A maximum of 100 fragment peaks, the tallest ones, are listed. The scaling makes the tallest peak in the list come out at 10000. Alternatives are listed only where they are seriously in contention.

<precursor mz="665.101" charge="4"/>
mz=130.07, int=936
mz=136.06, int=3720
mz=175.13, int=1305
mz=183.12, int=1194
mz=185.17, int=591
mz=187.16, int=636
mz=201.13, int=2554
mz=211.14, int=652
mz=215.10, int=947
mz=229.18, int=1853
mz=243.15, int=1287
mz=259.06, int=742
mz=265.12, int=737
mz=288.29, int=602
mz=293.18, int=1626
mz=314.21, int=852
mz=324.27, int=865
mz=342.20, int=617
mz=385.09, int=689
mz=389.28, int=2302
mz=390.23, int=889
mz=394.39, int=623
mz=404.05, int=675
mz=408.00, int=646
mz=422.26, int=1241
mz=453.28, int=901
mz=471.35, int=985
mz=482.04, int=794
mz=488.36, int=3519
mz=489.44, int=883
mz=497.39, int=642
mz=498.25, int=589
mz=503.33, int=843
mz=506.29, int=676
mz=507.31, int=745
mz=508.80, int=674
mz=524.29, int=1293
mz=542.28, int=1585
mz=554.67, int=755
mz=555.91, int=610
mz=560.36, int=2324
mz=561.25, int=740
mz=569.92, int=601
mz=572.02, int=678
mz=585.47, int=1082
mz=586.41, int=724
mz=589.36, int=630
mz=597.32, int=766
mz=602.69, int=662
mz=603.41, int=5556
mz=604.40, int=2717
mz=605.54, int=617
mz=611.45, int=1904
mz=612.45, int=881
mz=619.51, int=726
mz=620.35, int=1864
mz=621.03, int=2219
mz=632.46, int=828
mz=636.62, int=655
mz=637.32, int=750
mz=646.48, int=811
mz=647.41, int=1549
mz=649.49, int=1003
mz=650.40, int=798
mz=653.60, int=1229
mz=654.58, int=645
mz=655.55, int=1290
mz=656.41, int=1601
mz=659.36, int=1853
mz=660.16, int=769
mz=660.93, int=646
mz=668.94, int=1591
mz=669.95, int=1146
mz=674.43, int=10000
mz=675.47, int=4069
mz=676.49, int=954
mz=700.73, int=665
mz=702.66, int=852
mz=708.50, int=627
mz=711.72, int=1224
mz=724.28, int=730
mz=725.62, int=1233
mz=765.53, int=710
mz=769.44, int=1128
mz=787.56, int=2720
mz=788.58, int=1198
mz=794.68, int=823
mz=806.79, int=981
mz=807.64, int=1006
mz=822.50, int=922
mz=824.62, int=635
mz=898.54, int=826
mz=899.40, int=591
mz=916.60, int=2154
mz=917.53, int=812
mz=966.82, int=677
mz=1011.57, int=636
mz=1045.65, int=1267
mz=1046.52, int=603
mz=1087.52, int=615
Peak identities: 175.13 y1 +R; 288.29 y2 +I; 389.28 y3 +T; 488.36 y4 +V; 603.41 y5 +D; 674.43 y6 +A; 787.56 y7 +I; 916.60 y8 +E; 1045.65 y9 +E; 229.18 b2 +EV; 342.20 b3 +L; 542.28 b5 +EA; 655.55 b6 +L; 620.35 b11(2+); 668.94 b12(2+) +P; 725.62 b13(2+) +L; 656.41 y6-18; 898.54 y8-18; 211.14 b2-18; 324.27 b3-18; 453.28 b4-18; 524.29 b5-18; 708.50 b7-18; 822.50 b8-18; 611.45 b11-18(2+); 201.13 a2; 314.21 a3; 471.35 b4 or y4-17; 136.06 immonium Y; 489.44 y4 iso1; 604.40 y5 iso1; 675.47 y6 iso1; 788.58 y7 iso1; 899.40 y8-18 iso1; 917.53 y8 iso1; 1046.52 y9 iso1
Candidate: EVLEALANERNPLYEEIADVTIR - almost certain
Elemental formula: C116H189N31O40 | Monoisotopic mass: 2656.3708 Da | Intensity explained: 55% | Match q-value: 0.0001

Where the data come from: The digest was prepared with trypsin. The spectra come from Orbitrap Fusion, and fragmentation was by HCD. Fragments were measured at unit resolution, so match them within 0.5 m/z.